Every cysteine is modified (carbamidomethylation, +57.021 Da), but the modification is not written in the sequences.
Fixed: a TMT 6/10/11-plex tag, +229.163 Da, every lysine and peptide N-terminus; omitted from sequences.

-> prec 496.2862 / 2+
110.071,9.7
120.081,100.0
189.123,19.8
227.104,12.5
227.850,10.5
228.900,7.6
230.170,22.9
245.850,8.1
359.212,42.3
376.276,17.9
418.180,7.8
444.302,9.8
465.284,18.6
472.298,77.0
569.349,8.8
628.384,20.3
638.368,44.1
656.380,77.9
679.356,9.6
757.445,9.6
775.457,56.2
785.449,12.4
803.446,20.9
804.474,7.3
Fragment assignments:
189.12 → y2 +LG
359.21 → b1 +E
472.30 → b2 +L
569.35 → b3 +P
656.38 → b4 +S
803.45 → b5 +F
638.37 → b4-H2O
444.30 → a2
628.38 → a4
775.46 → a5
120.08 → F immonium
230.17 → intact tag
Putative IDs: {"ELPSFLG": "98%"}
Calculated mass: 990.5589 Da; Error: -1.0 ppm; Intensity explained: 79%; Bonds covered: 5 of 6; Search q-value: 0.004; Protein match: Protein S100-A4 (S100A4, P26447); Location: 41-47; Species: Homo sapiens; Observed mass: 990.558 Da; Termini: one end was not made by the enzyme; Order not shown by the fragments: L6-G7

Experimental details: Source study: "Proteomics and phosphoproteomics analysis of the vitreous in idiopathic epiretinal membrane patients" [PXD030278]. Sample species: Homo sapiens. Sample details: material: vitreous humor. Digestion protease: trypsin. Instrument: Orbitrap Exploris 480, HCD.